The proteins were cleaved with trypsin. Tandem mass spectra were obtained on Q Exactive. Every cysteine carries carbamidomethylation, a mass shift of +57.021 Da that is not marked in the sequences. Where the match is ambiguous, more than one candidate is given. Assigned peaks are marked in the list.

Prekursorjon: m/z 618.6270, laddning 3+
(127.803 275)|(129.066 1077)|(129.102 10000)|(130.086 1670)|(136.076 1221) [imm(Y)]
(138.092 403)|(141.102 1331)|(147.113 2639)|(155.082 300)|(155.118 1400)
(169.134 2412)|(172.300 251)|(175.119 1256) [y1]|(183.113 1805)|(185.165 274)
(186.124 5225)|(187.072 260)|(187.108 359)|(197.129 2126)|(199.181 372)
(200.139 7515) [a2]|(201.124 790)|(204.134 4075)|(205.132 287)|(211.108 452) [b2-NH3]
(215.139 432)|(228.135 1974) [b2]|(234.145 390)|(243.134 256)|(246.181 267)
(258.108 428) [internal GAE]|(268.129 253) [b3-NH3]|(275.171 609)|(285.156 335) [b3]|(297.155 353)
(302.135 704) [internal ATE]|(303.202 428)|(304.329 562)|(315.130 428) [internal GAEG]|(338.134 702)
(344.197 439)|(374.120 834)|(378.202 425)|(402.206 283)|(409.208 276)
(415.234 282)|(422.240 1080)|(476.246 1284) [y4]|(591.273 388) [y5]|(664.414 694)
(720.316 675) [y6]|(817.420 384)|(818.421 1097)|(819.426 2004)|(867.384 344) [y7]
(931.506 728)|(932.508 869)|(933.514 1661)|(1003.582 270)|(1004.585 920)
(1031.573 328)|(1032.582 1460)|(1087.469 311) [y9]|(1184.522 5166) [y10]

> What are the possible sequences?
NLGAEGKPGYFEDATER [near certain]